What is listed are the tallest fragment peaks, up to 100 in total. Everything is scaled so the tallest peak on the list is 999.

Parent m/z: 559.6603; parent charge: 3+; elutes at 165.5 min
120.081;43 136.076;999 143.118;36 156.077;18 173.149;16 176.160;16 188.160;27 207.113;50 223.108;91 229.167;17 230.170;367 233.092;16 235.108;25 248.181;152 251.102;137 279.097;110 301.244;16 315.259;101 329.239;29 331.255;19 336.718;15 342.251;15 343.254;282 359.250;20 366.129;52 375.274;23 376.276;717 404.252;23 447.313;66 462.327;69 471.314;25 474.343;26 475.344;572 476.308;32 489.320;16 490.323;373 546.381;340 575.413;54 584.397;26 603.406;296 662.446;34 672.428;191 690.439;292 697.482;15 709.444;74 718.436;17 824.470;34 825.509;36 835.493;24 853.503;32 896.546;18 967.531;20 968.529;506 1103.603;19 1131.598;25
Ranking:
* [TMT6plex]-LFLSYDYAVK[TMT6plex], confident
Bonds covered: 9 of 9; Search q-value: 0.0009; Protein: Prenylcysteine oxidase 1 (PCYOX1, Q9UHG3); Protein's organism: Homo sapiens; Observed mass: 1675.959 Da; Order taken from the database: none
Fragment assignments: 136.076 Y immonium, 376.276 y1, 475.344 y2, 968.529 b6, 490.323 b2, 230.170 intact tag, 546.381 y3, 603.406 b3, 690.439 b4, 343.254 b1, 672.428 b4-H2O, 251.102 internal-SY, 279.097 internal-YD, 315.259 a1, 223.108 internal-SY-CO, 709.444 y4, 462.327 a2, 575.413 a3, 366.129 internal-SYD, 207.113 internal-YA-CO, 120.081 F immonium, 825.509 a5, 662.446 a4, 824.470 y5, 853.503 b5, 235.108 internal-YA, 1131.598 b7, 835.493 b5-H2O, 359.250 y1-NH3, 1103.603 a7, 233.092 internal-SY-H2O

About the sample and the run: Species: Homo sapiens. Conditions of this sample: material: lung tissue; clinical group: never-smoker lung adenocarcinoma without EGFR or ALK alteration; extract: tryptic peptides, high-pH reversed-phase fraction, global proteome; fraction: 2. Enzymatic digestion was performed using trypsin. The instrument was Q Exactive, and the fragmentation method was HCD.